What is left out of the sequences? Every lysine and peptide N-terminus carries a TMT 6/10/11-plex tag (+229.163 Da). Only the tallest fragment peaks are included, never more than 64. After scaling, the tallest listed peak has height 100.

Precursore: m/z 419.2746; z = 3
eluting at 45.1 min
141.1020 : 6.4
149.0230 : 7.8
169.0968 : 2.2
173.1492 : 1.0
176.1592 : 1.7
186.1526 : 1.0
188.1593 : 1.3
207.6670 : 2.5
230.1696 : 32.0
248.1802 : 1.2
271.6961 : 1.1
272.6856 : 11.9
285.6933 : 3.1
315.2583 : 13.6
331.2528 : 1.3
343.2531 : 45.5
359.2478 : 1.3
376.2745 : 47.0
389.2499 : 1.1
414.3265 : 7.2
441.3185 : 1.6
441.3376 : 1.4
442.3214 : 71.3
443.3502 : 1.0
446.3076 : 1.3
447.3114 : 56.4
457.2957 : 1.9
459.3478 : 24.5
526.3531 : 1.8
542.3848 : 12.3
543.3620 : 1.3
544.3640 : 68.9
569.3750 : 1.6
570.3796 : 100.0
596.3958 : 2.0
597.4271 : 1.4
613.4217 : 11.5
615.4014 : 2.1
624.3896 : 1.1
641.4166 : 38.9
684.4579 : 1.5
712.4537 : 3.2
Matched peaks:
| m/z | ion |
|---|---|
| 376.2745 | y1 +K |
| 447.3114 | y2 +A |
| 544.3640 | y3 +P |
| 272.6856 | y3++ |
| 615.4014 | y4 +A |
| 343.2531 | b1 +L |
| 442.3214 | b2 +V |
| 570.3796 | b3 +Q |
| 641.4166 | b4 +A |
| 712.4537 | b5 +A |
| 359.2478 | y1-NH3 |
| 526.3531 | y3-H2O |
| 624.3896 | b4-NH3 |
| 315.2583 | a1 |
| 414.3265 | a2 |
| 542.3848 | a3 |
| 613.4217 | a4 |
| 684.4579 | a5 |
| 141.1020 | int(AP-CO) |
| 169.0968 | int(AP) |
| 230.1696 | whole tag |
Putative peptide: LVQAAPAK
Posterior probability: 99%
Modifications: only the fixed ones; Calculated mass: 1254.8066 Da; Mass error: -3.6 ppm; Bonds covered: 7 of 7; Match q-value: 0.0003; Protein: NADH dehydrogenase (Ubiquinone) 13 kDa B subunit (ND-13B, Q9VTB4); Precursor neutral mass: 1254.802 Da; Order taken from the database: none

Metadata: Sampled organism(s): Drosophila melanogaster. Sample conditions: run type: fraction series; strain: w1118; material: thorax (skeletal muscle), male; mixed conditions: age 1 week and 8 weeks; fraction: 4. Peptides were produced with trypsin as the protease. MS instrument: Orbitrap Fusion | fragmentation: HCD.